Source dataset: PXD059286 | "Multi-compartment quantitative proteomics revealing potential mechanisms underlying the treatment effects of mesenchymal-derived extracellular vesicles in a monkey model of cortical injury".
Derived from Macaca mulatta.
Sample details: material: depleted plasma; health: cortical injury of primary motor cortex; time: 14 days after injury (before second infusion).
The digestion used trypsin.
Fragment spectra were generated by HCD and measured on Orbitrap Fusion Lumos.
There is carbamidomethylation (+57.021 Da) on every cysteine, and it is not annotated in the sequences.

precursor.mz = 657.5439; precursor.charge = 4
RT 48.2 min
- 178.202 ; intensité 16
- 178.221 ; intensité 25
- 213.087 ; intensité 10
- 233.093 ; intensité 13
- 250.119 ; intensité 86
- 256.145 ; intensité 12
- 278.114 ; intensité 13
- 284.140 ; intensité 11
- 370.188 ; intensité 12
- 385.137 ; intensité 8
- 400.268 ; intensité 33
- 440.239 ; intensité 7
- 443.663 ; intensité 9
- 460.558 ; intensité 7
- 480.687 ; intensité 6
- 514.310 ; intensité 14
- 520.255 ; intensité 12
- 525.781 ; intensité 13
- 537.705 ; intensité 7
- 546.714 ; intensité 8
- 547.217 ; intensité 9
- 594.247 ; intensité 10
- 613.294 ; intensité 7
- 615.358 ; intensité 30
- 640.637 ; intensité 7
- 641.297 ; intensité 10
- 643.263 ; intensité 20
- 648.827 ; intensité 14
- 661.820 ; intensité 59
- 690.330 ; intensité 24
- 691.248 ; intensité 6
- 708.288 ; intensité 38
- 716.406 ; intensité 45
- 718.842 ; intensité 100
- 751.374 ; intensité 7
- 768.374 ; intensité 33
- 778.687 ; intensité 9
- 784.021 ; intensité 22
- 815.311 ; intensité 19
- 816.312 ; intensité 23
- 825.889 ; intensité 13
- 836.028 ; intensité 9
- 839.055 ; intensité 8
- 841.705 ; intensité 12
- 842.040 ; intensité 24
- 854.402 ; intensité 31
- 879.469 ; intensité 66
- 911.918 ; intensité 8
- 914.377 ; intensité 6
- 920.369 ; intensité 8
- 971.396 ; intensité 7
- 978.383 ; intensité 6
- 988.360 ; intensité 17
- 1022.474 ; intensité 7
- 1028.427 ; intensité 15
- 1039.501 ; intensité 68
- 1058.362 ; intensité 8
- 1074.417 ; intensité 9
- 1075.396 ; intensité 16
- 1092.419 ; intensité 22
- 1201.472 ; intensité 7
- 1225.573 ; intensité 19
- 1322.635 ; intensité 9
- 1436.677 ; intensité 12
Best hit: NYCRNPDGDVGGPWCYTTNPRK (0.99)
PTMs: only the fixed ones; Formula: C111H163N35O36S2; Calculated mass: 2626.1441 Da; Protein's organism: Macaca mulatta; Neutral mass: 2626.146 Da; Residues whose order the peaks leave open: N1-Y2, C3-R4, P20-K22
Ions assigned: y3+ at 400.268, y4+ at 514.310, y5+ at 615.358, y6+ at 716.406, y7+ at 879.469, y7++ at 440.239, y8+ at 1039.501, y8++ at 520.255, y9+ at 1225.573, y9++ at 613.294, y10+ at 1322.635, y10++ at 661.820, y11++ at 690.330, y11+++ at 460.558, y12+ at 1436.677, y12++ at 718.842, y13++ at 768.374, y14++ at 825.889, y15++ at 854.402, y16++ at 911.918, y20+++ at 784.021, b2+ at 278.114, b4+ at 594.247, b5+ at 708.288, b7+ at 920.369, b9+ at 1092.419, b9++ at 546.714, y8-NH3+ at 1022.474, b8-NH3++ at 480.687, b9-H2O+ at 1074.417, b9-NH3+ at 1075.396, b9-H2O++ at 537.705, a2+ at 250.119, internal PD at 213.087, internal PW-CO at 256.145, internal PW at 284.140, internal PDGD at 385.137, b9++ M+1 at 547.217